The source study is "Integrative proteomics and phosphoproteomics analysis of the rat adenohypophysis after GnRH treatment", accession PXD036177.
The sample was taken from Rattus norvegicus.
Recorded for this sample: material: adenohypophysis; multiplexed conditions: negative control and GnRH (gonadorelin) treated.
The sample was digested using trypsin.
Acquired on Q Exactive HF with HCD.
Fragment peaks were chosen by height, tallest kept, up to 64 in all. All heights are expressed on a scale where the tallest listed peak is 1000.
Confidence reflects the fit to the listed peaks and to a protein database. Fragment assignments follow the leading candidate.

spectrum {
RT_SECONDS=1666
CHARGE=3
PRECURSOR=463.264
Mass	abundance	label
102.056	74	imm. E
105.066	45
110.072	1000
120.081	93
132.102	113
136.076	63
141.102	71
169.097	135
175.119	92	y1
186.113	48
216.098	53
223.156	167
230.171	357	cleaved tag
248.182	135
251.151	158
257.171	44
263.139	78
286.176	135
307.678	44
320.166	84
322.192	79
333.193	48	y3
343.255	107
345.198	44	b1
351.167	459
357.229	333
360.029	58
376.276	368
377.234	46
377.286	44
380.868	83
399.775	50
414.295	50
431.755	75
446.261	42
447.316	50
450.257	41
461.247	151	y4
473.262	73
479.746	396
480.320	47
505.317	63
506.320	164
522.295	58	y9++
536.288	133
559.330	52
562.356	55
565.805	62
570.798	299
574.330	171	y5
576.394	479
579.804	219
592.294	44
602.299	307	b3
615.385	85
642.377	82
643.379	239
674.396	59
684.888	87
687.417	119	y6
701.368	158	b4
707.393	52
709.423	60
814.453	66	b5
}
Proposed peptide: (+229.16)-DQEVLLQTGR (confidence 0.90)
Modifications: a TMT 6/10/11-plex tag on the N-terminus
Chemical formula: C56[13C]4H103N16[15N]O20
Explained intensity: 19%
Bond coverage: 7 of 9
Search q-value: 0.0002
Taxon: Rattus norvegicus
Measured neutral mass: 1386.770 Da
Order taken from the database: Q2-E3, T8-G9